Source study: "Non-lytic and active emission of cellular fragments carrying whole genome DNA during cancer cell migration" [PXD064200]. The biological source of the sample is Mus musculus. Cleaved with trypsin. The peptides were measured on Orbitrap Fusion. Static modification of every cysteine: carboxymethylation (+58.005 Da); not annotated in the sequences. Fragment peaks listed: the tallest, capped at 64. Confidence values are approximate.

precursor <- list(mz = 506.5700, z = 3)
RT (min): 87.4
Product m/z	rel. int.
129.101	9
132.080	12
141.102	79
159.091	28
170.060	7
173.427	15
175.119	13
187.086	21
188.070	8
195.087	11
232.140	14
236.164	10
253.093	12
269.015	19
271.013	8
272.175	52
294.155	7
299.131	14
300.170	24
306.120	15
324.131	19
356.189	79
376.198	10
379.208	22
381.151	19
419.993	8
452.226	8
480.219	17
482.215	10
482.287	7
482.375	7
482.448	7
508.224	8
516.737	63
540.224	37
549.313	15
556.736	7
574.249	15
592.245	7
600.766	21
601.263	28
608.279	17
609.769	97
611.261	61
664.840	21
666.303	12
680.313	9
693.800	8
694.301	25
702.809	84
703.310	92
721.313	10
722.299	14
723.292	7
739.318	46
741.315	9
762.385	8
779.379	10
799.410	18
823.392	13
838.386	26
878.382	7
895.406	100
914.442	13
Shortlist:
  LWADHGVQACFGR - 99%
PTMs: only the fixed ones; Intensity explained: 64%; From protein: Guanine nucleotide-binding protein G(i) subunit alpha-2 (Gnai2, P08752); Location: 131-143; Organism: Mus musculus
Peak assignments: {"y(8)": 895.406, "y(11)^2+": 609.769, "y(12)^2+ M+1": 703.310, "y(12)^2+": 702.809, "y(9)^2+": 516.737, "y(5)": 611.261, "a(2)": 272.175, "y(6)": 739.318, "y(4)": 540.224, "imm W": 159.091, "y(11)-H2O^2+ M+1": 601.263, "y(7)": 838.386, "y(12)-NH3^2+": 694.301, "b(2)": 300.170, "y(3)": 379.208, "y(11)-H2O^2+": 600.766, "int(ADHG)": 381.151, "int(ADH)": 324.131, "y(10)^2+": 574.249, "y(2)": 232.140, "y(1)": 175.119, "int(DH)": 253.093, "int(HG)": 195.087, "b(7)": 779.379, "b(6)": 680.313, "y(12)-H2O^2+": 693.800, "y(9)-NH3^2+": 508.224, "int(HGV)": 294.155, "y(8)-NH3": 878.382}